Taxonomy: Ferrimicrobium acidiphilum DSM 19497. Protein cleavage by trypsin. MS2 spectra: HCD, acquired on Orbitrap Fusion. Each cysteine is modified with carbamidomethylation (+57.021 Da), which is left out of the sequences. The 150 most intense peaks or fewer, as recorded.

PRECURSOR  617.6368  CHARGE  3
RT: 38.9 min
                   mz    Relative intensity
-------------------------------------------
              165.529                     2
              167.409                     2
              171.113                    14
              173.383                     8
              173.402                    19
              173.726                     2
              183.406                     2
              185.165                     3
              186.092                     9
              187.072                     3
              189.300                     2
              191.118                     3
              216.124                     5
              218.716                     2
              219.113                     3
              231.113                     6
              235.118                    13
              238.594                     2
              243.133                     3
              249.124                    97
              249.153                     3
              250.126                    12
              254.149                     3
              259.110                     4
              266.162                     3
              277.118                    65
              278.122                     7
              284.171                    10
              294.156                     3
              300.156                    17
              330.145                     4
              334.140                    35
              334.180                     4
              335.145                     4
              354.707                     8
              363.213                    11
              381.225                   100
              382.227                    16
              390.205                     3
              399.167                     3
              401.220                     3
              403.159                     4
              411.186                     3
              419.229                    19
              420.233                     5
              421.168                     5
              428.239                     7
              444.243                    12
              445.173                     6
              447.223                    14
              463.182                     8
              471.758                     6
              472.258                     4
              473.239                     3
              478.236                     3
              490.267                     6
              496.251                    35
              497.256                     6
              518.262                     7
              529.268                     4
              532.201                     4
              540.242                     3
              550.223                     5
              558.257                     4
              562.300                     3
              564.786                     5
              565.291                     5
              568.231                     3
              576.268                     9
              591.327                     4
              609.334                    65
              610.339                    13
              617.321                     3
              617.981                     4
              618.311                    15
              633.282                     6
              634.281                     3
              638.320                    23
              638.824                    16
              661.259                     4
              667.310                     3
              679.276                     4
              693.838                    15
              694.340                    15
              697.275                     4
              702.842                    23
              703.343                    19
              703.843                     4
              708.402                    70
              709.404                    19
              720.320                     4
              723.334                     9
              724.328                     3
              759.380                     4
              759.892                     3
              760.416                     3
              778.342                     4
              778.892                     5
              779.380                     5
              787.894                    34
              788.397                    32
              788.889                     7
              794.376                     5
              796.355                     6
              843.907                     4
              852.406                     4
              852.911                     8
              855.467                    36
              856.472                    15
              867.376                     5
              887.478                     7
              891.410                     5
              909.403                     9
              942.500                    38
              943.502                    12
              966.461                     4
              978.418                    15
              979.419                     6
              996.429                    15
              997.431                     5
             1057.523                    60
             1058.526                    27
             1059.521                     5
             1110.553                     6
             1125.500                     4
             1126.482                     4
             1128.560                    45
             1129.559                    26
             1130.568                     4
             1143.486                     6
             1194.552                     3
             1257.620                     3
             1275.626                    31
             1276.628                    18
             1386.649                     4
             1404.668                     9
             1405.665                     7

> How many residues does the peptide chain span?
Number of residues: 16.

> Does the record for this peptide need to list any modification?
None.

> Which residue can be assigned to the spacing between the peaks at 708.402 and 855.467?
The spacing of 147.065 matches phenylalanine (F), whose residue mass is 147.068.

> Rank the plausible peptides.
- FEGIEFADSFVIDPHK 99%

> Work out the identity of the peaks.
y2: 284.171
y3: 381.225
y3 2+: 191.118
y4: 496.251
y5: 609.334
y6: 708.402
y6 2+: 354.707
y7: 855.467
y7 2+: 428.239
y8: 942.500
y8 2+: 471.758
y9: 1057.523
y9 2+: 529.268
y10: 1128.560
y10 2+: 564.786
y11: 1275.626
y11 2+: 638.320
y12: 1404.668
y12 2+: 702.842
y13 2+: 759.380
y14 2+: 787.894
y15 2+: 852.406
b2: 277.118
b3: 334.140
b4: 447.223
b5: 576.268
b6: 723.334
b7: 794.376
b8: 909.403
b9: 996.429
b10: 1143.486
b15 2+: 852.911
y2-H2O: 266.162
y3-H2O: 363.213
y4-H2O: 478.236
y5-H2O: 591.327
y7-H2O 2+: 419.229
y10-H2O: 1110.553
y11-H2O: 1257.620
y12-H2O: 1386.649
y12-H2O 2+: 693.838
y12-NH3 2+: 694.340
y14-H2O 2+: 778.892
y14-NH3 2+: 779.380
b2-H2O: 259.110
b5-H2O: 558.257
b9-H2O: 978.418
b10-H2O: 1125.500
a2: 249.124
int. GI: 171.113
int. EG: 187.072
int. FA: 219.113
int. PH: 235.118
int. IE: 243.133
int. EGI: 300.156
int. FADS: 421.168
int. EFAD: 463.182
a2 M+1: 250.126
b2 M+1: 278.122
b3 M+1: 335.145
y3 M+1: 382.227
y8 2+ M+1: 472.258
y4 M+1: 497.256
y10 2+ M+1: 565.291
y5 M+1: 610.339
y11 2+ M+1: 638.824
y12 2+ M+1: 703.343
y12 2+ M+2: 703.843
y6 M+1: 709.404
y14 2+ M+1: 788.397
y7 M+1: 856.472
y8 M+1: 943.502
b9-H2O M+1: 979.419
b9 M+1: 997.431
y9 M+1: 1058.526
y9 M+2: 1059.521
y10 M+1: 1129.559
y10 M+2: 1130.568
y11 M+1: 1276.628
y12 M+1: 1405.665